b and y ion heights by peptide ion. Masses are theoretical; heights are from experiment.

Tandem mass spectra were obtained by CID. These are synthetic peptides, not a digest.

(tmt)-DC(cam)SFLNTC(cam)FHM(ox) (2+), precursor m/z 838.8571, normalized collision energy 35
303.112 : 14 = y2+;
345.197 : 14 = b1+;
450.181 : 5 = y3+;
592.260 : 9 = b3+;
610.211 : 9 = y4+;
711.259 : 18 = y5+;
739.328 : 32 = b4+;
756.334 : 100 = b10++;
852.412 : 32 = b5+;
938.386 : 9 = y7+;
966.455 : 32 = b6+;
1067.503 : 23 = b7+;
1085.454 : 5 = y8+;
1227.534 : 36 = b8+;
1332.517 : 9 = y10+;
1374.602 : 91 = b9+

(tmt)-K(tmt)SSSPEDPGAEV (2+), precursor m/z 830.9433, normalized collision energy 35
472.240 : 21 = y5+;
587.267 : 3 = y6+;
595.327 : 100 = b7++;
643.853 : 2 = b8++;
672.364 : 5 = b9++;
707.883 : 13 = b10++;
761.492 : 1 = b3+;
772.404 : 24 = b11++;
813.362 : 3 = y8+;
848.524 : 4 = b4+;
1074.459 : 5 = y11+;
1189.646 : 46 = b7+

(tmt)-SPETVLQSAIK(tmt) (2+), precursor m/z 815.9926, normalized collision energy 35
317.202 : 33 = b1+;
376.276 : 53 = y1+;
489.360 : 31 = y2+;
543.298 : 27 = b3+;
544.847 : 1 = y8++;
560.397 : 25 = y3+;
644.345 : 30 = b4+;
647.429 : 56 = y4+;
657.895 : 9 = y10++;
743.414 : 50 = b5+;
775.488 : 35 = y5+;
856.498 : 38 = b6+;
888.572 : 73 = y6+;
984.556 : 37 = b7+;
987.640 : 22 = y7+;
1071.588 : 18 = b8+;
1088.688 : 36 = y8+;
1142.625 : 26 = b9+;
1217.730 : 4 = y9+;
1255.710 : 36 = b10+;
1314.783 : 100 = y10+

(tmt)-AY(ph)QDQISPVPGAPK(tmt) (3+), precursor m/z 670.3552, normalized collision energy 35
237.168 : 1 = y2++;
301.207 : 4 = b1+;
349.724 : 88 = y5++;
376.276 : 32 = y1+;
399.258 : 2 = y6++;
447.784 : 40 = y7++;
473.328 : 88 = y2+;
491.300 : 28 = y8++;
544.237 : 11 = b2+;
547.842 : 6 = y9++;
601.387 : 11 = y4+;
611.871 : 8 = y10++;
698.440 : 100 = y5+;
733.414 : 8 = y12++;
787.323 : 3 = b4+;
797.508 : 5 = y6+;
894.561 : 13 = y7+;
915.381 : 5 = b5+;
981.593 : 5 = y8+;
1028.465 : 29 = b6+;
1094.677 : 1 = y9+;
1115.497 : 25 = b7+;
1311.618 : 34 = b9+

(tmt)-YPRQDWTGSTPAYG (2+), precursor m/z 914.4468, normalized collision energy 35
393.234 : 13 = b1+;
407.193 : 19 = y4+;
490.286 : 1 = b2+;
508.240 : 3 = y5+;
588.804 : 2 = b7++;
617.314 : 5 = b8++;
646.387 : 6 = b3+;
652.294 : 4 = y7+;
660.830 : 7 = b9++;
669.807 : 2 = y12++;
711.354 : 31 = b10++;
753.341 : 2 = y8+;
759.881 : 6 = b11++;
774.446 : 4 = b4+;
795.399 : 100 = b12++;
876.931 : 49 = b13++;
889.473 : 57 = b5+;
939.421 : 8 = y9+;
1075.552 : 7 = b6+;
1176.600 : 4 = b7+;
1233.621 : 3 = b8+;
1320.653 : 8 = b9+;
1421.701 : 24 = b10+;
1435.660 : 23 = y13+;
1589.791 : 3 = b12+

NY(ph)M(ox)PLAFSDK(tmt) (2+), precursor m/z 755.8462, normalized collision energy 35
358.080 : 18 = b2+;
376.276 : 27 = y1+;
455.266 : 1 = y6++;
491.303 : 9 = y2+;
503.792 : 7 = y7++;
505.115 : 46 = b3+;
577.310 : 19 = y8++;
578.335 : 51 = y3+;
602.168 : 2 = b4+;
698.825 : 11 = y9++;
715.252 : 81 = b5+;
725.403 : 80 = y4+;
786.289 : 35 = b6+;
796.440 : 59 = y5+;
909.524 : 4 = y6+;
933.358 : 28 = b7+;
1006.577 : 100 = y7+;
1020.390 : 4 = b8+;
1135.417 : 10 = b9+;
1153.612 : 11 = y8+

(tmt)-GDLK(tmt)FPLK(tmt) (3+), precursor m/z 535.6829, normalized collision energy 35
287.192 : 2 = b1+;
293.710 : 2 = y3++;
376.276 : 14 = y1+;
402.219 : 39 = b2+;
436.784 : 22 = b4++;
489.360 : 4 = y2+;
510.318 : 47 = b5++;
515.303 : 4 = b3+;
545.873 : 7 = y5++;
558.845 : 4 = b6++;
586.413 : 40 = y3+;
602.415 : 100 = y6++;
615.387 : 14 = b7++;
659.929 : 3 = y7++;
733.481 : 13 = y4+;
872.561 : 1 = b4+;
1019.629 : 2 = b5+

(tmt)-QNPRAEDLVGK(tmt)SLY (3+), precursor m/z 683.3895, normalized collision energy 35
358.229 : 3 = b1+;
363.216 : 5 = b4++;
398.742 : 1 = y5++;
463.256 : 10 = b6++;
472.272 : 18 = b2+;
520.770 : 100 = b7++;
569.324 : 3 = b3+;
577.312 : 10 = b8++;
626.853 : 7 = y9++;
655.357 : 3 = b10++;
739.455 : 3 = y4+;
740.422 : 2 = y11++;
788.948 : 9 = y12++;
796.477 : 19 = y5+;
833.986 : 2 = b11++;
845.970 : 10 = y13++;
877.502 : 1 = b12++;
895.545 : 8 = y6+;
925.505 : 2 = b6+;
934.044 : 1 = b13++;
1008.629 : 43 = y7+;
1040.532 : 3 = b7+;
1123.656 : 4 = y8+;
1153.616 : 1 = b8+;
1252.685 : 1 = b9+;
1323.736 : 1 = y10+